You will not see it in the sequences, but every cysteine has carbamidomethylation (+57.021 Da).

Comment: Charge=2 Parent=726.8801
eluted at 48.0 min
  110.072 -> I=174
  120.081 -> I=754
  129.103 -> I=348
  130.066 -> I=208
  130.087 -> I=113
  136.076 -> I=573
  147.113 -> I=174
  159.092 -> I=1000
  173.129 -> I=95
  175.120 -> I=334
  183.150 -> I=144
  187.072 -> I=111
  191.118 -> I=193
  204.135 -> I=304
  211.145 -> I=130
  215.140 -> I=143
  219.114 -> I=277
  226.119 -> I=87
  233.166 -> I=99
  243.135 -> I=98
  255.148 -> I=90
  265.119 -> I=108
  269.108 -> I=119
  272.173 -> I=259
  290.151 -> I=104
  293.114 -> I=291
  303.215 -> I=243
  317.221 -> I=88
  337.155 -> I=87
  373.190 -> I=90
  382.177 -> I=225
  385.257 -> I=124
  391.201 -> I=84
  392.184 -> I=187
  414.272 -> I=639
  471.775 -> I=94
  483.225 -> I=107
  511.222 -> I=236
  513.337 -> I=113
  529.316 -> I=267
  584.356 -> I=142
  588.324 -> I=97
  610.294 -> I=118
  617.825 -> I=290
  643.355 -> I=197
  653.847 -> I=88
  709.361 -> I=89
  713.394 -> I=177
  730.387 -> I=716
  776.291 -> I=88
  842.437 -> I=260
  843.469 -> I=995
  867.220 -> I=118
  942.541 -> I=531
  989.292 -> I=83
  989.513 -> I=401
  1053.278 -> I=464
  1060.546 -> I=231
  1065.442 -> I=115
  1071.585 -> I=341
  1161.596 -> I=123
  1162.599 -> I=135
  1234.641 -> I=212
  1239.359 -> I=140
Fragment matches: 120.08 (imm(F)), 136.08 (imm(Y)), 175.12 (y1), 191.12 (a2), 219.11 (b2), 265.12 (internal YE-CO), 293.11 (internal YE), 303.22 (y2), 382.18 (b3), 392.18 (internal YEV), 471.78 (y8++), 483.23 (a4), 511.22 (b4), 529.32 (y4), 610.29 (b5), 617.83 (y10++), 643.36 (y5), 730.39 (y6), 843.47 (y7), 942.54 (y8), 1071.59 (y9), 1234.64 (y10)
First choice: FAYEVLSNPEKR (prob. 0.99)
PTMs: none
Chemical formula: C66H101N17O20
Calculated mass: 1451.7409 Da
Precursor error: +3.3 ppm
Explained intensity: 48%
Bonds covered: 9 of 11
Protein match: DnaJ homolog subfamily A member 2 (DNAJA2, O60884)
Protein's organism: Homo sapiens
Neutral mass: 1451.746 Da
Order not fixed by the main ion series: F1-A2, P9-E10

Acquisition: The biological source of the sample is Homo sapiens. Dissociation method: HCD.